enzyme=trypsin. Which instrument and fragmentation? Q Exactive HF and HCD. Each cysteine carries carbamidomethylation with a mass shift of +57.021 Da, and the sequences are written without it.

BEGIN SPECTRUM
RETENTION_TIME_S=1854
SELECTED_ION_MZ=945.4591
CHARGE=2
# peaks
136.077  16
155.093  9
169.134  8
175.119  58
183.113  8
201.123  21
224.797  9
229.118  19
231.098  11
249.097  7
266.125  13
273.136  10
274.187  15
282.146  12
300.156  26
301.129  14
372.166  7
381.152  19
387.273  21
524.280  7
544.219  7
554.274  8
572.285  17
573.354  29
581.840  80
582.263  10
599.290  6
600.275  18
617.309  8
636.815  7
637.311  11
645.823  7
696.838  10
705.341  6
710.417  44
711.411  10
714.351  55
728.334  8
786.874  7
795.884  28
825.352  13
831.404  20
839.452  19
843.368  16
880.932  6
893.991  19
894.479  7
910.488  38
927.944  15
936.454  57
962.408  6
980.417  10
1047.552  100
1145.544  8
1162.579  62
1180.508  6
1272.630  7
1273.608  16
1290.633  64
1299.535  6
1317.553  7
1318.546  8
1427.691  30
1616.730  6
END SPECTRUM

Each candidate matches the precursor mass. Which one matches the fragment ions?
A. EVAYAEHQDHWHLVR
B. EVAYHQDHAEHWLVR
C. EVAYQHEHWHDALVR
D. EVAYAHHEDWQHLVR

B. Per candidate, the matched b and y ions number 13 for A, 26 for B, 15 for C and 11 for D.

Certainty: 0.99
Fragment ions: 136.077: imm. Y, 175.119: y(1), 201.123: a(2), 229.118: b(2), 266.125: internal HQ, 273.136: internal YH-CO, 274.187: y(2), 282.146: b(3)-H2O, 300.156: b(3), 301.129: internal YH, 372.166: internal AYH, 381.152: internal HQD, 387.273: y(3), 524.280: y(8)++, 544.219: internal YHQD, 572.285: a(5), 573.354: y(4), 582.263: b(5)-H2O, 600.275: b(5), 636.815: y(10)-H2O++, 637.311: y(10)-NH3++, 645.823: y(10)++, 705.341: y(11)-H2O++, 710.417: y(5), 714.351: y(11)++, 728.334: b(6), 786.874: y(12)-H2O++, 795.884: y(12)++, 825.352: b(7)-H2O, 831.404: y(13)++, 839.452: y(6), 843.368: b(7), 880.932: y(14)++, 910.488: y(7), 936.454: parent-H2O++, 962.408: b(8)-H2O, 980.417: b(8), 1047.552: y(8), 1145.544: y(9)-NH3, 1162.579: y(9), 1180.508: b(10), 1272.630: y(10)-H2O, 1273.608: y(10)-NH3, 1290.633: y(10), 1299.535: b(11)-H2O, 1317.553: b(11), 1318.546: b(11) isotope, 1427.691: y(11), 1616.730: b(13)